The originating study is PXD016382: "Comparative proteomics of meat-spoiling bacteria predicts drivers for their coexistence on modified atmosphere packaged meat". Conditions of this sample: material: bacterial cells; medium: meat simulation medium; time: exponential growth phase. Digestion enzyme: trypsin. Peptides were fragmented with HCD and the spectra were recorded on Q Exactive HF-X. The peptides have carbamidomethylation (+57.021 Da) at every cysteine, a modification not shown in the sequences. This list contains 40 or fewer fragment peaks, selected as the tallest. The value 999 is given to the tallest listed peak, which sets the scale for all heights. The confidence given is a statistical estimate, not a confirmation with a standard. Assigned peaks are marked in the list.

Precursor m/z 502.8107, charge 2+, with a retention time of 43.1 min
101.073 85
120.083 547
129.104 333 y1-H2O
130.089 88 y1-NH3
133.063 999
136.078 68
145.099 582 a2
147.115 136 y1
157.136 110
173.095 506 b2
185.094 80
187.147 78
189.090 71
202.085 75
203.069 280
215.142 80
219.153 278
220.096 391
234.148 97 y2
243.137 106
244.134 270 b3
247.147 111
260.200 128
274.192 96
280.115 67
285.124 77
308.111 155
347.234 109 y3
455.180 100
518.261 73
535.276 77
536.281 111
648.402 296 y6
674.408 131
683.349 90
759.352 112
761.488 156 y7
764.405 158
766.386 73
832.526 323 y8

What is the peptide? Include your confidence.
TAAITTVLSK, 0.99

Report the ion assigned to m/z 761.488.
At m/z 761.488 the ion is y7, which denotes the last 7 residues (ITTVLSK), charge 1+.

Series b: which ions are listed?
b2 and b3.

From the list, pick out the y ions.
y1, y2, y3, y6, y7 and y8.

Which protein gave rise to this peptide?
Elongation factor Tu (tuf, A0A1D2KGU1, Brochothrix thermosphacta), residues 29 to 38.